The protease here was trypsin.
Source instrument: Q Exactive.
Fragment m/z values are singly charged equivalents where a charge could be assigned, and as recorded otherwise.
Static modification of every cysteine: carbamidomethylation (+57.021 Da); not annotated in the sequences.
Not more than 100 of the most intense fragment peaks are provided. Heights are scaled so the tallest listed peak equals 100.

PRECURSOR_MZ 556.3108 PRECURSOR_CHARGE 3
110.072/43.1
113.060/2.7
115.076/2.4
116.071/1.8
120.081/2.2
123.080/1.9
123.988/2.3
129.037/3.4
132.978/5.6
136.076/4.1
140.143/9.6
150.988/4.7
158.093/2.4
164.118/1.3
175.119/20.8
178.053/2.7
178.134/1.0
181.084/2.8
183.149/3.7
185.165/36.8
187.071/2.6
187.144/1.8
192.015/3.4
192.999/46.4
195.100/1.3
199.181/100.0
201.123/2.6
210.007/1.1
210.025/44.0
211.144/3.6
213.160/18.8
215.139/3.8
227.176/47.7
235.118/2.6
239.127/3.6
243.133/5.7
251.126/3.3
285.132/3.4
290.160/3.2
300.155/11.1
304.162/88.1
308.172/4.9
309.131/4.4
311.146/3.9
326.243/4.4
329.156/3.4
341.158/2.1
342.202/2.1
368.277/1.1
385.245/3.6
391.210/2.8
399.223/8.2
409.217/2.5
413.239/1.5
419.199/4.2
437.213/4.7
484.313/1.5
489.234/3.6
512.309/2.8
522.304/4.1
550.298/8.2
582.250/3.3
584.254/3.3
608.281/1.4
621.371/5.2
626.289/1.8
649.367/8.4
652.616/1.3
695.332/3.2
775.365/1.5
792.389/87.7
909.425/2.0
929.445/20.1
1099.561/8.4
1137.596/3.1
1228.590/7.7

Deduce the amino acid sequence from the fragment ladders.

Precursor: m/z 556.3108; charge: 3+; neutral mass: 1665.911 Da.

y ladder from the C-terminus, baseline water + proton = 19.018:
y1 175.119: +156.101 = R
y2 304.162: +129.043 = E
y4 582.250: +278.088 = maybe D + Y, or M + M(+15.99); order not shown
y5 695.332: +113.082 = L/I
y6 792.389: +97.057 = P
y7 929.445: +137.056 = H
y9 1099.561: +170.116 = maybe A + V, or G + L/I; order not shown
y10 1228.590: +129.029 = E
Last y ion to whole peptide (MH+): 438.33 = an unresolved gap

b series, N-terminal residue first, counted from a proton (1.007):
b2 227.176: +226.169 = tentatively L/I + L/I
b3 326.243: +99.067 = V

Across the two ladders, b 326.243 to the complement of y 1228.590: 113.09 = L/I

Sequence with mass gaps: <gap 226.169>VLE<gap 170.116>HPL<gap 278.088>ER. I and L are not distinguished.

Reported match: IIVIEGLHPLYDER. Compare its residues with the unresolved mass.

226.169 Da is II, whose residues add up to 226.168.
170.116 Da is GL, whose residues add up to 170.106.
278.088 Da is YD, whose residues add up to 278.090.
The whole peptide comes to 1665.909 Da, against 1665.911 measured.

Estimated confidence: 99%
Peaks accounted for:
* 175.119 = y1
* 304.162 = y2
* 582.250 = y4
* 695.332 = y5
* 792.389 = y6
* 929.445 = y7
* 1099.561 = y9
* 1228.590 = y10
* 227.176 = b2
* 326.243 = b3
* 158.093 = y1-NH3
* 775.365 = y6-NH3
* 199.181 = a2
* 183.149 = internal-PL-CO
* 185.165 = internal-IV-CO
* 187.071 = internal-EG
* 211.144 = internal-PL
* 213.160 = internal-IV
* 215.139 = internal-IE-CO
* 235.118 = internal-HP
* 243.133 = internal-IE
* 300.155 = internal-IEG
* 308.172 = internal-GLH
* 342.202 = internal-VIE
* 399.223 = internal-VIEG
* 413.239 = internal-IEGL
* 437.213 = internal-EGLH
* 489.234 = internal-PLYD
* 110.072 = imm. H
* 136.076 = imm. Y